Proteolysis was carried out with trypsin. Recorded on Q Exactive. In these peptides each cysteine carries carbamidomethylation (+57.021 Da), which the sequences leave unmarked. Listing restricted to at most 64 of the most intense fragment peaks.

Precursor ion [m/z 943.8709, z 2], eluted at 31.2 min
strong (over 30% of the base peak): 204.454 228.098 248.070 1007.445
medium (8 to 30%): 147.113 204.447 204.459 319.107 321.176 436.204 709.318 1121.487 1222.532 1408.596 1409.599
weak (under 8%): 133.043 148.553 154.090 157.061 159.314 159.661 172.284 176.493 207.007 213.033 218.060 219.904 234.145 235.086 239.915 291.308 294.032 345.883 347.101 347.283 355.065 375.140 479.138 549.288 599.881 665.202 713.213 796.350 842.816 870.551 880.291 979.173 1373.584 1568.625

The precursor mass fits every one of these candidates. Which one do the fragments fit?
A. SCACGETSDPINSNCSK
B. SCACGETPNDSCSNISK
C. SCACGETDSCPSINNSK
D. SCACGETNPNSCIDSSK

Answer: D
Counting the matched b and y ions gives 10 for A, 10 for B, 10 for C and 17 for D.

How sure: secure, 99%
Annotated peaks: 133.043 is immonium C(cam) | 147.113 is y1 | 218.060 is int. CG | 234.145 is y2 | 248.070 is b2 | 319.107 is b3 | 321.176 is y3 | 347.101 is int. CGE | 436.204 is y4 | 479.138 is b4 | 549.288 is y5 | 665.202 is b6 | 709.318 is y6 | 796.350 is y7 | 880.291 is b8 | 1007.445 is y9 | 1121.487 is y10 | 1222.532 is y11 | 1408.596 is y13 | 1409.599 is y13 iso1 | 1568.625 is y14